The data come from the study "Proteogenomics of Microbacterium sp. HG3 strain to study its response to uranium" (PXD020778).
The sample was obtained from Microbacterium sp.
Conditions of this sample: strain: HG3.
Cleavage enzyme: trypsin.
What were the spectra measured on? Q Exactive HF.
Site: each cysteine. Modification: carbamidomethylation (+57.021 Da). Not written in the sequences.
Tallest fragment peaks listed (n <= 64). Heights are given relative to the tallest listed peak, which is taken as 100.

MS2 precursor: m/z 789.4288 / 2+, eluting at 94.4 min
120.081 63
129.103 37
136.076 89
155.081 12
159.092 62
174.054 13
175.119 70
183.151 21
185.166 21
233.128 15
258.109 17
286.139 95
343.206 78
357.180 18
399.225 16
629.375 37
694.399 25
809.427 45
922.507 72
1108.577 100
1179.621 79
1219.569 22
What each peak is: y1 175.119, y3 343.206, y6 694.399, y7 809.427, y8 922.507, y9 1108.577, y10 1179.621, b3 286.139, b4 399.225, imm. W 159.092
Peptide candidates:
#1 ADVLAWLDTHIPAR	very high
Precursor mass error: +4.4 ppm
Bond coverage: 8 of 13
Protein match: Alpha/beta hydrolase (F6W70_01770, A0A4Y4B6I0)
Observed mass: 1576.843 Da
Order not fixed by the main ion series: A1-V3, T9-I11, P12-A13